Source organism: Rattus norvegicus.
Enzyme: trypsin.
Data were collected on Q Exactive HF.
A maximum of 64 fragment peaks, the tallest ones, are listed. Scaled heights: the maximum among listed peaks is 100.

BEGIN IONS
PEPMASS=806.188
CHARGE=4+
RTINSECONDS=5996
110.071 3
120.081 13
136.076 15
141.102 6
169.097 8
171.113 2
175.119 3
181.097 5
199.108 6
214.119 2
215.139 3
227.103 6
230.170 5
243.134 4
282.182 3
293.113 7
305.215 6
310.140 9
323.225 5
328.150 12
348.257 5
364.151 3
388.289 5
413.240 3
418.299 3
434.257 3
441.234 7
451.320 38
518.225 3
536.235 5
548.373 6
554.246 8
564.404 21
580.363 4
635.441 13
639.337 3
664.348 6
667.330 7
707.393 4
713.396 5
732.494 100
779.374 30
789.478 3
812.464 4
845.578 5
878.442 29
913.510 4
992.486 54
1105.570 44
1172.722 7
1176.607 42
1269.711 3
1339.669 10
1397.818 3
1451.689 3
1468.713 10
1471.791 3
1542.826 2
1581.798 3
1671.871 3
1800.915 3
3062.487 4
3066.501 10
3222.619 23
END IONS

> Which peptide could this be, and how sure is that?
(tmtpro)-ETEDVNLAYEILEPEPTEIPALK(tmtpro) [0.99]

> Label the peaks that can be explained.
imm Y = 136.08 | int PA-CO = 141.10 | int PA = 169.10 | int PT-CO = 171.11 | int PT-H2O = 181.10 | int PT = 199.11 | int VN = 214.12 | int EI-CO = 215.14 | int EP = 227.10 | int EI = 243.13 | int IPA = 282.18 | int YE = 293.11 | cleaved tag = 305.22 | int EPT-H2O = 310.14 | int EPT = 328.15 | int AYE = 364.15 | b1 = 434.26 | int PTEI = 441.23 | y1 = 451.32 | int PEPTE = 554.25 | y2 = 564.40 | y3 = 635.44 | b3 = 664.35 | int PEPTEI = 667.33 | y4 = 732.49 | b4 = 779.37 | y12-NH3++ = 812.46 | y5 = 845.58 | b5 = 878.44 | b6 = 992.49 | b7 = 1105.57 | y8 = 1172.72 | b8 = 1176.61 | b9 = 1339.67 | b10-NH3 = 1451.69 | b10 = 1468.71 | b11 = 1581.80

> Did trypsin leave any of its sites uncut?
The peptide contains none.

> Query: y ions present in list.
y1, y2, y3, y4, y5 and y8.

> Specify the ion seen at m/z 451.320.
m/z 451.320 is identified as y1, representing the last residue (K), charge 1+.

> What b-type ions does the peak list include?
b1, b3, b4, b5, b6, b7, b8, b9, b10 and b11.